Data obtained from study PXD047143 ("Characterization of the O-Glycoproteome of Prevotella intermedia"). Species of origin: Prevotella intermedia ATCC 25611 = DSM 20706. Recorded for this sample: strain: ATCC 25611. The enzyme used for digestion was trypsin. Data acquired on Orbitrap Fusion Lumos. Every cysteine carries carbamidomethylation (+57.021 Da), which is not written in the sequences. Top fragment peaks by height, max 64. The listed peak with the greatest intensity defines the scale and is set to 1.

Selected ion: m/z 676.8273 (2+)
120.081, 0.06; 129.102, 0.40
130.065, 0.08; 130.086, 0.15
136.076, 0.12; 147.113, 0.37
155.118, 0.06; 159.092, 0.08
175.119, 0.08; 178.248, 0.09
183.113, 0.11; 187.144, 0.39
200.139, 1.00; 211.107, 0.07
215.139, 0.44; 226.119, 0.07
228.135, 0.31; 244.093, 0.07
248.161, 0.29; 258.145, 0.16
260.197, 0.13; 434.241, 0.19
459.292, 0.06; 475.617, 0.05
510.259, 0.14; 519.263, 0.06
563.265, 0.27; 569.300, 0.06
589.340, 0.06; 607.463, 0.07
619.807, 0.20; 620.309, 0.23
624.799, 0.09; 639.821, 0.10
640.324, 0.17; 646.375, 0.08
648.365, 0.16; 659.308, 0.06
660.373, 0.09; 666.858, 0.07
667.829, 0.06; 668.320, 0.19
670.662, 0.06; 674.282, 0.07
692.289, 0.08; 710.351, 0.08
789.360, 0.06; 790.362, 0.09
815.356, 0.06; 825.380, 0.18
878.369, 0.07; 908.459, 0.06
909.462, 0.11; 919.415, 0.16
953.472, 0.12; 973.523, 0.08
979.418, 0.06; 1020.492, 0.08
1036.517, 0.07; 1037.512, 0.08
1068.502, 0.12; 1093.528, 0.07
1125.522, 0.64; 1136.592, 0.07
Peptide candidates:
1) NIGDKDFEWTK 0.99
PTMs: none
Elemental formula: C61H89N15O20
Monoisotopic mass: 1351.6408 Da
Explained intensity: 55%
Backbone bonds with an ion: 9 of 10
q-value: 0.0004
Observed mass: 1351.640 Da
Cleavage: one end was not made by the enzyme
Explained peaks: 120.081 = Imm-F; 129.102 = y1-18; 130.086 = y1-17; 147.113 = y1; 159.092 = Imm-W; 200.139 = a2; 211.107 = b2-17; 228.135 = b2; 248.161 = y2; 434.241 = y3; 563.265 = y9^2; 619.807 = y10^2; 620.309 = y10^2+i; 667.829 = p-18^2; 668.320 = p-17^2; 710.351 = y5; 825.380 = y6; 919.415 = b8; 953.472 = y7; 1068.502 = y8; 1125.522 = y9